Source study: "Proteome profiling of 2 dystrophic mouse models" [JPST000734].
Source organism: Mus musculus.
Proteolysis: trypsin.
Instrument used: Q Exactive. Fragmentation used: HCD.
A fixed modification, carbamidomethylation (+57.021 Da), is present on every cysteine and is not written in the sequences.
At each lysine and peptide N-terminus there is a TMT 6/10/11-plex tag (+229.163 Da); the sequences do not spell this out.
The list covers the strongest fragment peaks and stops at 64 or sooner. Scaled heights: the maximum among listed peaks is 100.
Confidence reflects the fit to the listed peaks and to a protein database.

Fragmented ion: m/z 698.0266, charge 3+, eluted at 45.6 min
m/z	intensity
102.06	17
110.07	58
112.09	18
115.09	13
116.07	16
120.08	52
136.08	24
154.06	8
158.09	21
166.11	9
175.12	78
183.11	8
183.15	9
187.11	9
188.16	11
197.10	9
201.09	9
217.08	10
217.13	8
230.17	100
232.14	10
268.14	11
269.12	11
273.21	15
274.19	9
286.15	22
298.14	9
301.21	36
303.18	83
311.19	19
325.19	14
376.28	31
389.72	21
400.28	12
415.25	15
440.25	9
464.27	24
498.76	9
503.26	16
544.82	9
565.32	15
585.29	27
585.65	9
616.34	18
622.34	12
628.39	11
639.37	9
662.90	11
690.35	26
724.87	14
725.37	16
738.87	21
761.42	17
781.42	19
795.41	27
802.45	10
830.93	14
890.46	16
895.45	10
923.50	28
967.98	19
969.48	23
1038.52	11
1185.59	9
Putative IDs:
1. AYTGREFDD(-h2o)LPLAEQR 0.85
Calculated mass: 2091.0588 Da | Error: -0.4 ppm | Backbone bonds with an ion: 14 of 15 | From protein: Sarcoplasmic/endoplasmic reticulum calcium ATPase 1 (Atp2a1, Q8R429) | Protein positions: 652-667 | Species: Mus musculus | Order taken from the database: D9-L10
Fragment assignments: E immonium = 102.06, R-NH3 immonium = 112.09, F immonium = 120.08, Y immonium = 136.08, y1-NH3 = 158.09, y1 = 175.12, internal-AE = 201.09, cleaved tag = 230.17, a1 = 273.21, y2-NH3 = 286.15, b1 = 301.21, y2 = 303.18, b5²⁺ = 389.72, b2 = 464.27, y4 = 503.26, b3 = 565.32, b8²⁺ = 585.29, y5 = 616.34, b4 = 622.34, b10²⁺ = 690.35, b11²⁺ = 738.87, b5-NH3 = 761.42, b12²⁺ = 795.41, b13²⁺ = 830.93, b6-NH3 = 890.46, b14²⁺ = 895.45, y8 = 923.50, y9 = 1038.52, y10 = 1185.59